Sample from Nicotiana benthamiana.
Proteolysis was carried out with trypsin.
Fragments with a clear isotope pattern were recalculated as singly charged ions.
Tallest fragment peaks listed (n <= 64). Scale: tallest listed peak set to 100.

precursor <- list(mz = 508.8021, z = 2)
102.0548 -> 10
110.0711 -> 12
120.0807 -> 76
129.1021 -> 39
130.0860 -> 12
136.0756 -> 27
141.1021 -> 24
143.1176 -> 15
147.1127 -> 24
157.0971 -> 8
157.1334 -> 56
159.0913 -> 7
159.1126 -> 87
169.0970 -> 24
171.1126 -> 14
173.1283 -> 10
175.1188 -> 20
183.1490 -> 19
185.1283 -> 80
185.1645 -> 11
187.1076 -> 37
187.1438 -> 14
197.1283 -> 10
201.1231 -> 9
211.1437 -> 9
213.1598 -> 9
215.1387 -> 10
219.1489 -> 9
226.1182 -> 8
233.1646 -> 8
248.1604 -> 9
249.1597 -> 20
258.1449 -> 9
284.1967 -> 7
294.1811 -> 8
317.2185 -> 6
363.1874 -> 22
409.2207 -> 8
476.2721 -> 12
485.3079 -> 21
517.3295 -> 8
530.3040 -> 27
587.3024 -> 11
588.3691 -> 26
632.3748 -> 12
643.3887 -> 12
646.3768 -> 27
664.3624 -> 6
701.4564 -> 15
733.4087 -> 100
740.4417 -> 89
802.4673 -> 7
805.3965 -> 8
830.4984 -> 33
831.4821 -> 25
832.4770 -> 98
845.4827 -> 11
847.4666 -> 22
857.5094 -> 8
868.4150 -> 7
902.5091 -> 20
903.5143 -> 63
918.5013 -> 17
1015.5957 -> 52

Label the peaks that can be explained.
147.1127 y1 +K
363.1874 y3 +TD
476.2721 y4 +L
646.3768 y6 +GL
733.4087 y7 +S
832.4770 y8 +V
903.5143 y9 +A
185.1283 b2 +LA
284.1967 b3 +V
129.1021 y1-H2O
130.0860 y1-NH3
157.1334 a2
258.1449 internal AVS

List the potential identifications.
LAVSGLLTDK - 0.99

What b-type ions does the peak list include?
b2 and b3.

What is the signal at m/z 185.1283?
The annotation at m/z 185.1283 is b2, which stands for the first 2 residues (LA), charge 1+.

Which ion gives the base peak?
The m/z 733.4087 peak is y7, meaning the last 7 residues (SGLLTDK), charge 1+.

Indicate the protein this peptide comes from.
Transport inhibitor response 1-like protein (LOC104215672, A0A1U7VPL8, Nicotiana sylvestris), residues 485 to 494; the same sequence is also encoded elsewhere (other genes: 1).